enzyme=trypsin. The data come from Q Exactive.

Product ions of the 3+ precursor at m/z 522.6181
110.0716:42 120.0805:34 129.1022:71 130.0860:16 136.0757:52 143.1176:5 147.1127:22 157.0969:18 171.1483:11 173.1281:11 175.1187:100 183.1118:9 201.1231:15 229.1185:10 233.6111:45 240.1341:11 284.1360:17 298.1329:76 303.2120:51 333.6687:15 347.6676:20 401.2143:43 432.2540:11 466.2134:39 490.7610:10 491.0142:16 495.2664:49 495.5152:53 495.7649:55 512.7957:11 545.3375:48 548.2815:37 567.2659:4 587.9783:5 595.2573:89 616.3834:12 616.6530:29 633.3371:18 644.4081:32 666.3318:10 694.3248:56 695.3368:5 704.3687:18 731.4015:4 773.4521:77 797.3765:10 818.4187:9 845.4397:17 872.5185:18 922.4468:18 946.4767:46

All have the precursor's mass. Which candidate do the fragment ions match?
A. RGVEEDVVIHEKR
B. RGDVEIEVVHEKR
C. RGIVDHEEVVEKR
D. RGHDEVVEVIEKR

Answer D: RGHDEVVEVIEKR.

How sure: 99%
Peak identities: 175.1187 (y1); 303.2120 (y2); 432.2540 (y3); 545.3375 (y4); 644.4081 (y5); 773.4521 (y6); 872.5185 (y7); 466.2134 (b4); 233.6111 (b4^2); 595.2573 (b5); 298.1329 (b5^2); 694.3248 (b6); 347.6676 (b6^2); 922.4468 (b8); 567.2659 (a5); 666.3318 (a6); 201.1231 (internal-EV-CO); 229.1185 (internal-EV); 110.0716 (H immonium)